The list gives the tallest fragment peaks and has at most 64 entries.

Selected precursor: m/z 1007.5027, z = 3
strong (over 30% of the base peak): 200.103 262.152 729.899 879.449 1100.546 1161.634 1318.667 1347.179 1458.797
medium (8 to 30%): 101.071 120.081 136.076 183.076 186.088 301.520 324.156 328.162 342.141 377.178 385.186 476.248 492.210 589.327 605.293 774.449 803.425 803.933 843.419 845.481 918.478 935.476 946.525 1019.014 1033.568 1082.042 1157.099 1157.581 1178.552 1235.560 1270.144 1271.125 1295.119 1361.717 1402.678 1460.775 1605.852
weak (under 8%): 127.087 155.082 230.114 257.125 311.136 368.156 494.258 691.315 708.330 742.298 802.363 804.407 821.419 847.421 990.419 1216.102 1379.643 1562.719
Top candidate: AQQGPPEIYSDTQFPSLQSTAK(cam)LVDSR (0.90)
Modifications: carbamidomethylation on K22
Molecular formula: C131H206N36O46
Calculated mass: 3019.4887 Da
Precursor mass error: -0.8 ppm
Cleavages seen: 19 of 26
Order not shown by the fragments: A1-Q2, P6-E7, S10-Q13, S16-L17, S26-R27
Annotated peaks:
m/z 101.071: Imm-Q
m/z 120.081: Imm-F
m/z 127.087: int. GP-CO
m/z 136.076: Imm-Y
m/z 155.082: int. GP
m/z 183.076: b2-NH3
m/z 186.088: int. QG
m/z 200.103: b2
m/z 230.114: y4-NH3++
m/z 257.125: int. QQ
m/z 262.152: y2
m/z 311.136: b3-NH3
m/z 324.156: int. PPE
m/z 328.162: b3
m/z 368.156: b4-NH3
m/z 377.178: y3
m/z 385.186: b4
m/z 476.248: y4
m/z 492.210: int. DTQF
m/z 589.327: y5
m/z 691.315: b7-NH3
m/z 708.330: b7
m/z 729.899: y13++
m/z 774.449: y6
m/z 803.425: y14++
m/z 803.933: y14++ isotope
m/z 821.419: b8
m/z 845.481: y7
m/z 946.525: y8
m/z 1019.014: y18++
m/z 1033.568: y9
m/z 1100.546: y19++
m/z 1157.099: y20++
m/z 1161.634: y10
m/z 1270.144: y22++
m/z 1318.667: y23++
m/z 1347.179: y24++
m/z 1361.717: y12
m/z 1402.678: y25-NH3++
m/z 1458.797: y13
m/z 1562.719: b14
m/z 1605.852: y14

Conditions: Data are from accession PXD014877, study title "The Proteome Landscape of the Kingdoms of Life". The sample: organism: Gallus gallus; fraction: high-pH fraction 7. Peptides were produced with trypsin as the protease. MS/MS on Q Exactive, fragmentation by HCD.